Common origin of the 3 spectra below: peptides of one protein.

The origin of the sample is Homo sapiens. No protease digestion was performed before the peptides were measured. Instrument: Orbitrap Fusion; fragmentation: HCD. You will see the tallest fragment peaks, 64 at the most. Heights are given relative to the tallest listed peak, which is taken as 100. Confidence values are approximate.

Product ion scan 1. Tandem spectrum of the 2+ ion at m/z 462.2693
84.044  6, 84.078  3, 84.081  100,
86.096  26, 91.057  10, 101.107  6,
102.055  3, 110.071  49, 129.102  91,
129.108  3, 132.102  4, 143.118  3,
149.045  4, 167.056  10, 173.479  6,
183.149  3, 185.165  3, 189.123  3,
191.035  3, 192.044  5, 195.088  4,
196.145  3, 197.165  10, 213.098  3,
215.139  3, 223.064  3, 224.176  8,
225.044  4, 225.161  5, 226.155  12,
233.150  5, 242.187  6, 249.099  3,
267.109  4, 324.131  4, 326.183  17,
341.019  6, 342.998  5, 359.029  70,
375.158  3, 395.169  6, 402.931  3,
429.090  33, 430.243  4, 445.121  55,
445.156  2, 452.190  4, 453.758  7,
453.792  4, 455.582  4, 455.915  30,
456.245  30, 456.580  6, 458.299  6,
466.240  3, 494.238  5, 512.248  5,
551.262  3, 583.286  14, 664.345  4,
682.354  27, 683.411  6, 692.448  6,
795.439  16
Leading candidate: KLVAGEHGL (secure, 98%)
Interpreted peaks:
132.10,y1+
189.12,y2+
326.18,y3+
512.25,y5+
583.29,y6+
682.35,y7+
795.44,y8+
242.19,b2+
494.24,y5-H2O+
664.35,y7-H2O+
224.18,b2-H2O+
225.16,b2-NH3+
226.16,b5-H2O++
101.11,a1+
453.76,p-NH3++
324.13,int. GEH
395.17,int. AGEH
84.04,imm(E-H2O)
84.08,imm(K-NH3)
86.10,imm(L/I)
102.06,imm(E)
110.07,imm(H)

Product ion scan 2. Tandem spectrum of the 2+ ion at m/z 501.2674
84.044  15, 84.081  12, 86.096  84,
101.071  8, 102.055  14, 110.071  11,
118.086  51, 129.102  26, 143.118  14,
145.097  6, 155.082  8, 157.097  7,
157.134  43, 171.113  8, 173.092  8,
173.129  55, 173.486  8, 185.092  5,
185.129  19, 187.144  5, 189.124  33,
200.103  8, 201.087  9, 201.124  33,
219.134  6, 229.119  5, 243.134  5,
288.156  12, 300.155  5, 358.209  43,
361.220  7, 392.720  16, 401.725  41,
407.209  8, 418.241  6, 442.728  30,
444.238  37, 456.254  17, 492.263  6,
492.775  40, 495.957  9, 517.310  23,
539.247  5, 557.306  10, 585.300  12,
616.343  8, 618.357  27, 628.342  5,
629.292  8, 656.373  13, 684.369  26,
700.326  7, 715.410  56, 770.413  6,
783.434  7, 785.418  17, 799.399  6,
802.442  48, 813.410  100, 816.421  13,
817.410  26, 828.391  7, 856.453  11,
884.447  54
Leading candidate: AIDREVEAV (secure, 99%)
Interpreted peaks:
118.09,y1+
189.12,y2+
817.41,y7+
185.13,b2+
300.16,b3+
456.25,b4+
585.30,b5+
684.37,b6+
813.41,b7+
407.21,b7++
884.45,b8+
442.73,b8++
171.11,y2-H2O+
799.40,y7-H2O+
157.13,a2+
557.31,a5+
656.37,a6+
785.42,a7+
856.45,a8+
492.26,p-H2O++
173.09,int. EA-CO
201.09,int. EA
229.12,int. ID
84.04,imm(E-H2O)
86.10,imm(L/I)
102.06,imm(E)
Probable co-eluting peptide: SLSPTGVSRV [z=2] - b2+ 201.12, b3+ 288.16, y3+ 361.22, y5+ 517.31, y6+ 618.36, y7+ 715.41, y8+ 802.44

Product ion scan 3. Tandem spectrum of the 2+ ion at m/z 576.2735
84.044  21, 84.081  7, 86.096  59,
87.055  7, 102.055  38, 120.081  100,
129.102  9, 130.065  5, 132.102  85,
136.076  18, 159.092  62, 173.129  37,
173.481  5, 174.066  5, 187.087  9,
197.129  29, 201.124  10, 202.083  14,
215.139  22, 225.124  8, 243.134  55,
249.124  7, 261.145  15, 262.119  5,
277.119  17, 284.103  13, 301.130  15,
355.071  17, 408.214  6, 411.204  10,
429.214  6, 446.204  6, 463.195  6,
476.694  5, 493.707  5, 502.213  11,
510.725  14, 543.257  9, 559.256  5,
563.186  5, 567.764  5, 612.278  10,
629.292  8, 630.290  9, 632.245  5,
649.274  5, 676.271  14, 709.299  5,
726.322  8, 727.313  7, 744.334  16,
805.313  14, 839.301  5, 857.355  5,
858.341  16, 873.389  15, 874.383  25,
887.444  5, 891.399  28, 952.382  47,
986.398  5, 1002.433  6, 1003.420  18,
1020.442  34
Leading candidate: ELWNSNFEL (secure, 99%)
Interpreted peaks:
132.10,y1+
261.15,y2+
408.21,y3+
243.13,b2+
429.21,b3+
543.26,b4+
630.29,b5+
744.33,b6+
891.40,b7+
1020.44,b8+
225.12,b2-H2O+
411.20,b3-H2O+
612.28,b5-H2O+
726.32,b6-H2O+
873.39,b7-H2O+
1002.43,b8-H2O+
1003.42,b8-NH3+
102.06,a1+
215.14,a2+
567.76,p-NH3++
202.08,int. NS
249.12,int. FE-CO
262.12,int. NF
277.12,int. FE
301.13,int. WN
463.20,int. NSNF
84.04,imm(E-H2O)
86.10,imm(L/I)
87.06,imm(N)
120.08,imm(F)
159.09,imm(W)

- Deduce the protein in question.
  Nardilysin (NRDC, O43847).

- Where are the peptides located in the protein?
  AIDREVEAV (303-311), ELWNSNFEL (642-650), KLVAGEHGL (751-759).

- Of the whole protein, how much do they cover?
  27 out of 1151 residues (2%).